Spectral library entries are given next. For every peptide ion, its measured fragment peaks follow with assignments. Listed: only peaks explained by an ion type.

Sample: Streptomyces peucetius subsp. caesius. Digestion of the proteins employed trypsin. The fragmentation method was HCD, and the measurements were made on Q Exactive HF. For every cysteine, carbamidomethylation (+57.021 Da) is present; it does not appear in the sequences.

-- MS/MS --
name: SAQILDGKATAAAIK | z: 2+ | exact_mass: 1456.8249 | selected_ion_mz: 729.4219
      m/e      Int. Annotation
-----------------------------
   101.07        86     imm Q
   129.10        57    y1-H2O
   130.09        27    y1-NH3
   131.08        24        a2
   147.11        39        y1
   159.08        33        b2
   200.10        10 internal-AQ
   214.16        11 internal-QI-CO
   226.12         9 internal-ATA-H2O
   229.12         8 internal-LD
   242.15         7 internal-QI
   244.13         7 internal-ATA
   260.20        20        y2
   286.14         7 internal-LDG
   287.14       100        b3
   315.17         8 internal-ATAA
   372.22        13        a4
   400.22        36        b4
   402.27        10        y4
   574.36        13        y6
   586.36        10   y12(2+)
   641.39         8 y13-H2O(2+)
   641.87        13 y13-NH3(2+)
   645.40        19        y7
   813.45        10        b8
   830.51        32        y9
   945.53        61       y10
  1058.62        55       y11
  1171.70        15       y12
  1198.64         9       b13
How sure: 0.99

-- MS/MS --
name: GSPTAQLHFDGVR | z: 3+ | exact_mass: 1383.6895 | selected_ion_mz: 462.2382
      m/e      Int. Annotation
-----------------------------
   101.07        33     imm Q
   110.07        63     imm H
   117.07        41        a2
   120.08        36     imm F
   145.06        36        b2
   145.10        18 internal-TA-CO
   155.08         8 internal-TA-H2O
   158.09        13    y1-NH3
   171.11        48 internal-PT-CO
   173.09        20 internal-TA
   175.12        62        y1
   181.10        16 internal-PT-H2O
   199.11        24 internal-PT
   200.10        21 internal-AQ
   251.15         9 internal-LH
   252.13        10 internal-PTA-H2O
   270.14        10 internal-PTA
   301.15        16 internal-TAQ
   331.21        99        y3
   365.69        54    y6(2+)
   398.21        23 internal-PTAQ
   414.22        35   y11(3+)
   422.23        15    y7(2+)
   446.23        28        y4
   477.25        17 y8-H2O(2+)
   477.75        22 y8-NH3(2+)
   521.78        34    y9(2+)
   563.30         8 y10-H2O(2+)
   572.30        56   y10(2+)
   593.30        89        y5
   620.82         9   y11(2+)
   730.36       100        y6
   843.45        44        y7
   954.47         7    y8-NH3
   971.51        19        y8
  1042.54        14        y9
How sure: 0.99

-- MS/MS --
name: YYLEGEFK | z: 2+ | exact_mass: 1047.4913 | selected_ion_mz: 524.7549
      m/e      Int. Annotation
-----------------------------
    84.04         4 imm E-H2O
    84.08         5 imm K-NH3
    86.10        43   imm L/I
   102.06         4     imm E
   120.08        10     imm F
   129.10        12    y1-H2O
   130.09         4    y1-NH3
   136.08       100     imm Y
   147.11         8        y1
   187.07         2 internal-EG
   215.14         6 internal-LE-CO
   243.13         6 internal-LE
   276.17         2    y2-H2O
   277.15         2    y2-NH3
   294.18        16        y2
   298.10         3 internal-EGE-H2O
   299.14        38        a2
   316.12         3 internal-EGE
   327.13         7        b2
   334.14         2 internal-GEF
   429.20         2 internal-LEGE
   480.25        10        y4
   591.28         2    y5-H2O
   609.29         9        y5
   722.37        19        y6
   885.44         4        y7
How sure: 0.99

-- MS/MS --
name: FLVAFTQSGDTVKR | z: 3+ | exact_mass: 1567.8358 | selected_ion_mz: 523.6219
      m/e      Int. Annotation
-----------------------------
   120.08       100     imm F
   143.12        10 internal-VA-CO
   158.09         3    y1-NH3
   171.11         9 internal-VA
   175.12        22        y1
   191.12        10 internal-AF-CO
   201.12         4 internal-TV
   219.11         5 internal-AF
   221.13        15 internal-FT-CO
   230.11         6 internal-TQ
   231.11         4 internal-FT-H2O
   233.17        50        a2
   249.12         5 internal-FT
   261.16        22        b2
   303.21         3        y2
   318.18         3 internal-VAF
   360.23         3        b3
   436.73         4 y8-H2O(2+)
   437.23         8 y8-NH3(2+)
   496.26         8    y9(2+)
   503.33         9        y4
   560.79         3 y10-H2O(2+)
   569.80         6   y10(2+)
   605.32         4   y11(2+)
   654.85         4   y12(2+)
   675.38        12        y6
   762.41        27        y7
   873.45         5    y8-NH3
   890.47        12        y8
   991.52        13        y9
  1138.59         4       y10
How sure: 0.99

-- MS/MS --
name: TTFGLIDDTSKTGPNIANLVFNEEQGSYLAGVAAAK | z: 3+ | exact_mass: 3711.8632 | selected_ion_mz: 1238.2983
      m/e      Int. Annotation
-----------------------------
   262.12        11 internal-FN
   289.19        35        y3
   299.17        27 internal-NIA
   306.14        11 internal-TFG
   318.18        19 internal-FGL
   325.19        11 internal-PNI
   327.20        11 internal-NLV
   332.16        18    b3-H2O
   360.22       100        y4
   389.18        18    b4-H2O
   391.16        11 internal-FNE
   407.19        29        b4
   419.23         9 internal-TFGL
   459.30        16        y5
   492.28        28        a5
   502.27        46    b5-H2O
   516.31        81        y6
   520.28        37        b5
   587.35        72        y7
   605.37         9        a6
   615.36        19    b6-H2O
   633.36        17        b6
   700.44        41        y8
   748.39         9        b7
   831.42         9   b16(2+)
   863.51        27        y9
   915.46         9 b18-NH3(2+)
   950.53        26       y10
   980.51        19   b19(2+)
  1007.55        90       y11
  1118.58        26   y12-NH3
  1135.61        40       y12
  1179.58        10       b11
  1264.65        51       y13
  1280.64        19       b12
  1337.66        12       b13
  1375.68        10   y14-H2O
  1393.70        30       y14
  1490.72        10   y15-NH3
  1507.74        46       y15
  1637.79        15   y16-NH3
  1654.81        73       y16
  1661.85         9       b16
  1753.89        24       y17
  1754.88        29  y17 iso1
  2059.06         8       b20
How sure: 0.99